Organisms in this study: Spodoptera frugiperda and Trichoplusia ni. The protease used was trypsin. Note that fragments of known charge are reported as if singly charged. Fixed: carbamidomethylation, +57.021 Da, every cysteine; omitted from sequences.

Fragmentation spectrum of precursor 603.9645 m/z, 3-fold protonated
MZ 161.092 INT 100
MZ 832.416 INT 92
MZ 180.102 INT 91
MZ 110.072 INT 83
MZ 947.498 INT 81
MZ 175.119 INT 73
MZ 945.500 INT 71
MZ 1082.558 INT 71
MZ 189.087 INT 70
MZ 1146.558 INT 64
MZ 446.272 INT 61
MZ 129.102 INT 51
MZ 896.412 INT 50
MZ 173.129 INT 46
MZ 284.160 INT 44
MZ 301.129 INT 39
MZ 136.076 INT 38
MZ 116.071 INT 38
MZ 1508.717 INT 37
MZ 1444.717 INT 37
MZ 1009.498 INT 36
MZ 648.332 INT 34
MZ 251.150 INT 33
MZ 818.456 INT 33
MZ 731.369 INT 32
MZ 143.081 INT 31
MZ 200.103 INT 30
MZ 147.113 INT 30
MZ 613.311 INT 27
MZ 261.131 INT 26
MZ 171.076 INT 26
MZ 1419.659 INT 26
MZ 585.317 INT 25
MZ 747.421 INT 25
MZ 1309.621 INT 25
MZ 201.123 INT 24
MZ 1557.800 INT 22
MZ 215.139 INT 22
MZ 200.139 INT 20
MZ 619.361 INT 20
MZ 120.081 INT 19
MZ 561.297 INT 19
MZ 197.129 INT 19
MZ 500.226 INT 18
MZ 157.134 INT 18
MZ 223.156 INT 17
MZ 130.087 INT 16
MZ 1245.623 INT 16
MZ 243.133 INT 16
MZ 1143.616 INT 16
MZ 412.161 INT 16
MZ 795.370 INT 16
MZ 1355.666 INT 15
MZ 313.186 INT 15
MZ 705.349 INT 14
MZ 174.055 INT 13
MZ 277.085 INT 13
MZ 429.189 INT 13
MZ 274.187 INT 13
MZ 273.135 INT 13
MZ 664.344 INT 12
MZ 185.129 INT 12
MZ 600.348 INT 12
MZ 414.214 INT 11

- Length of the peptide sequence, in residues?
  The peptide is 16 residues long.

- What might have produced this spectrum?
  TSLAQYHLTM[+15.9949]SDATVR [firm, 99%]

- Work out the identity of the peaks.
  a(2) at 161.092, y(8)-CH4SO at 832.416, immonium H at 110.072, y(1) at 175.119, y(9)-CH4SO at 945.500, y(10)-CH4SO at 1082.558, b(2) at 189.087, y(10) at 1146.558, y(4) at 446.272, y(8) at 896.412, b(3)-H2O at 284.160, immonium Y at 136.076, y(13) at 1508.717, y(13)-CH4SO at 1444.717, y(9) at 1009.498, y(6) at 648.332, y(7)-CH4SO at 731.369, b(2)-H2O at 171.076, y(12)-H2O at 1419.659, y(11) at 1309.621, y(14)-CH4SO at 1557.800, y(5) at 561.297, int(AQYH) at 500.226, y(11)-CH4SO at 1245.623, y(7) at 795.370, int(LAQ) at 313.186, int(QYH) at 429.189, y(2) at 274.187, int(YHL) at 414.214

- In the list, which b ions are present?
  b2.

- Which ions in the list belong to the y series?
  y1, y2, y4, y5, y6, y7, y8, y9, y10, y11 and y13.

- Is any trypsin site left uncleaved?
  The peptide contains none.